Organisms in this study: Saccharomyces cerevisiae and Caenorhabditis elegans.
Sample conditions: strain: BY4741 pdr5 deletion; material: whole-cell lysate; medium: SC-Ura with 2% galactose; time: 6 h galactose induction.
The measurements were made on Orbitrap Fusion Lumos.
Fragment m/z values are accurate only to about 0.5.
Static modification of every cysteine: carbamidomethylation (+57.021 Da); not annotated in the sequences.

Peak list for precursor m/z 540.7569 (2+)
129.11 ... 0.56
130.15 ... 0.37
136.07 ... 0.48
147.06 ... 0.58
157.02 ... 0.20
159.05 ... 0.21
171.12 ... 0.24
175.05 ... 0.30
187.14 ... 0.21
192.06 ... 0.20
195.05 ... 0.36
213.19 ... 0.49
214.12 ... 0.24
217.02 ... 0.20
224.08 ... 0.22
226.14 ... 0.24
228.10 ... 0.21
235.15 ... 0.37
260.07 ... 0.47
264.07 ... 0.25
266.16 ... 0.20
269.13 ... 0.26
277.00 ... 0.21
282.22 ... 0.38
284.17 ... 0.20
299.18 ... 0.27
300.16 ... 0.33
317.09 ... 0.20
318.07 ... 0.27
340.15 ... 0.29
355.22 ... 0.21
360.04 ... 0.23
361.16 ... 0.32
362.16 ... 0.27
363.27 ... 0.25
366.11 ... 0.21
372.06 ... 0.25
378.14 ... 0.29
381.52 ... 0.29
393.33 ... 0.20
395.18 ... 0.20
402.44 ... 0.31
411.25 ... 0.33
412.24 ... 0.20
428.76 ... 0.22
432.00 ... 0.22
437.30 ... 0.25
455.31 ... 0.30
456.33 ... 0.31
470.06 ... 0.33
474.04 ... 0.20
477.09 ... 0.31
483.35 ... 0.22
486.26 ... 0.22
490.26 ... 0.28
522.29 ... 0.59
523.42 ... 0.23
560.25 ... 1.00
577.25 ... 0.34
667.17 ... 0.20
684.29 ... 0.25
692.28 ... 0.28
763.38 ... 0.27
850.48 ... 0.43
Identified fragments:
147.06 y1
129.11 y1-H2O
260.07 y2
850.48 y8
577.25 y5
300.16 b3-H2O
361.16 y3
692.28 y6
763.38 y7
318.07 b3
Proposed sequence: (+42.01)-STSADTDTIK
Probability correct: 0.99
Modified residues: acetylation on the N-terminus
Matched intensity: 20%
Neutral mass: 1079.499 Da
Order not fixed by the main ion series: S1-T2, T6-D7